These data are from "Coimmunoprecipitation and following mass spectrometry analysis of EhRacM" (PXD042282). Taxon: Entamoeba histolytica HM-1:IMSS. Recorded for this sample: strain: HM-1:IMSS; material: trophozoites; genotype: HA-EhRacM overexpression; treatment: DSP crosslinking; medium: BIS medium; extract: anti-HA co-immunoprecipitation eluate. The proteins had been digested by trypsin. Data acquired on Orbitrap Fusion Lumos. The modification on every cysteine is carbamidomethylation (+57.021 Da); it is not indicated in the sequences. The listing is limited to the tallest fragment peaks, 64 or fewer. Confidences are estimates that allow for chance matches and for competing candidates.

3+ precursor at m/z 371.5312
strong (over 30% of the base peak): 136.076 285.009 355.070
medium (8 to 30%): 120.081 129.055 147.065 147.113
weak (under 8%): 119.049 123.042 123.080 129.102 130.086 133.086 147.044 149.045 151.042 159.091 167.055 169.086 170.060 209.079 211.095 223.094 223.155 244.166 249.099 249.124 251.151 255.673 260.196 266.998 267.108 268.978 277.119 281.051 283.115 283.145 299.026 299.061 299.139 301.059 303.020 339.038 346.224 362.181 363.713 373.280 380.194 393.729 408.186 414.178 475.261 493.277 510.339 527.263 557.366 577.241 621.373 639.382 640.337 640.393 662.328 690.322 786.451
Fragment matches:
147.113 → y1 +K
260.196 → y2 +L
373.280 → y3 +L
510.339 → y4 +H
255.673 → y4(2+)
639.382 → y5 +E
786.451 → y6 +F
393.729 → y6(2+)
475.261 → y7(2+) +Y
129.102 → y1-H2O
130.086 → y1-NH3
621.373 → y5-H2O
299.139 → a2
362.181 → internal-EHL-H2O
380.194 → internal-EHL
414.178 → internal-FEH
493.277 → internal-EHLL
527.263 → internal-FEHL
577.241 → internal-YFEH
120.081 → immonium F
136.076 → immonium Y
Rank 1: YYFEHLLK
Estimated probability: 0.99
Modified residues: none; Formula: C56H77N11O13; Calculated mass: 1111.5702 Da; Error: +1.4 ppm; Matched intensity: 39%; Backbone bonds with an ion: 7 of 7; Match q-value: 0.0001; Protein match: Ccaat-box-binding transcription factor, putative (EHI_132370, C4M8Q0); Residues: 144-151